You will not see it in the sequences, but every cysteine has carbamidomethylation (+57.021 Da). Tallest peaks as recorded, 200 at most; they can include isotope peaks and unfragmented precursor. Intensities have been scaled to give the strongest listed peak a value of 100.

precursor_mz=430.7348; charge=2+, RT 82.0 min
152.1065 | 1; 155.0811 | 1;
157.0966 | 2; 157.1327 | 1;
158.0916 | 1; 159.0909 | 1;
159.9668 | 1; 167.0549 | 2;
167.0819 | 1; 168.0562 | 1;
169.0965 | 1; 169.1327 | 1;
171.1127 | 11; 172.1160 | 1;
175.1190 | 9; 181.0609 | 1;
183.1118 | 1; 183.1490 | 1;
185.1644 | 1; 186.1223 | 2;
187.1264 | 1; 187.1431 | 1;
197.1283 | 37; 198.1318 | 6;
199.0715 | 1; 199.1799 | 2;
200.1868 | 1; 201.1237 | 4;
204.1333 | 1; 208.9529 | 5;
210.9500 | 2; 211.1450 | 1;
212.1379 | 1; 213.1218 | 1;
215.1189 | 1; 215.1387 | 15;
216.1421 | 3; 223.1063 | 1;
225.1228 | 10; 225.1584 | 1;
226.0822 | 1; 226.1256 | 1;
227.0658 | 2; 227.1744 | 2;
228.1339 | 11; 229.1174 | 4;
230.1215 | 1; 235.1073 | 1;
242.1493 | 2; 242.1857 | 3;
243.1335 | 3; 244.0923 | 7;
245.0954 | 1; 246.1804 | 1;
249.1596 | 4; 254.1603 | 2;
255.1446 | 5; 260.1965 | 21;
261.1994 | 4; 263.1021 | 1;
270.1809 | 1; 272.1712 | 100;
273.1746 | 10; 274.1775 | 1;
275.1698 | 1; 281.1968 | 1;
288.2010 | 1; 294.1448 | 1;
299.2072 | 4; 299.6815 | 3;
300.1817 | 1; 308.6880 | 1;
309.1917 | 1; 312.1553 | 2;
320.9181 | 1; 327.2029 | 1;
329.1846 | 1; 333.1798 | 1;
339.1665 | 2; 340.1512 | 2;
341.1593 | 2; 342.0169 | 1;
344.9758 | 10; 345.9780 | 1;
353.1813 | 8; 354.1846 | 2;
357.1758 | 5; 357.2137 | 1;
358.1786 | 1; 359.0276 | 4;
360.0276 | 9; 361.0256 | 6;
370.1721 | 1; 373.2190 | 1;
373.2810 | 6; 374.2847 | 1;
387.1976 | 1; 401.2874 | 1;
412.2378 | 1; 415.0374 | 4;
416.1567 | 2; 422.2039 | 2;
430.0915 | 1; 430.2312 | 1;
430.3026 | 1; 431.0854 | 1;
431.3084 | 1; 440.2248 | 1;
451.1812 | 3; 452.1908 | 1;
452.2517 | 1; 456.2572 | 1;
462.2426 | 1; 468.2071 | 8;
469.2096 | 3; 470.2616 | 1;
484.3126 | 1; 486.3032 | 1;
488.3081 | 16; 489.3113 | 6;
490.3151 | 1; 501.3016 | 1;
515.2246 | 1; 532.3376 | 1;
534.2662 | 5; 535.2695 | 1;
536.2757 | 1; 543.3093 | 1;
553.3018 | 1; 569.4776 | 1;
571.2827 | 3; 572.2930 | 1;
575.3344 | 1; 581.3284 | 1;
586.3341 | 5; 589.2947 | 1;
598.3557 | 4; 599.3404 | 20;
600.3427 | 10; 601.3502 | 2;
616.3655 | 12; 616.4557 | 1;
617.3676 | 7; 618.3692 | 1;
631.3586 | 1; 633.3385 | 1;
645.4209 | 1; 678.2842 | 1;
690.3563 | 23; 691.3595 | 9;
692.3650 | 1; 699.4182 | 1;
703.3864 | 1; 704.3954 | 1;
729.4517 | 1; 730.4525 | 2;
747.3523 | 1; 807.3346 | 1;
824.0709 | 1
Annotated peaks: y1-NH3 (158.0916), b2 (171.1127), b2 13C (172.1160), y1 (175.1190), b3 (228.1339), y2-H2O (254.1603), y2-NH3 (255.1446), int. IGV (270.1809), y2 (272.1712), y2 13C (273.1746), y2 13C2 (274.1775), a4 (299.2072), b4 (327.2029), y3-NH3 (370.1721), y3 (387.1976), b5-H2O (456.2572), y4 (534.2662), y4 13C (535.2695), b6-H2O (571.2827), b6 (589.2947), y5 (633.3385), y6 (690.3563), y6 13C (691.3595), y6 13C2 (692.3650)
Peptide: GIGVFDPR
Match confidence: 99%
Intensity explained: 35% | Bonds covered: 6 of 7 | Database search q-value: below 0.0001 | Residues the ladder does not order: G1-I2

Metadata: Material from Aquifex aeolicus was analysed. Recorded for this sample: strain: VF5; material: cells; medium: SME mineral medium with thiosulfate under H2/CO2; time: late exponential phase; extract: total protein extract (5% SDS), S-Trap digestion. Digestion enzyme: trypsin. Acquisition details: instrument Q Exactive, fragmentation HCD.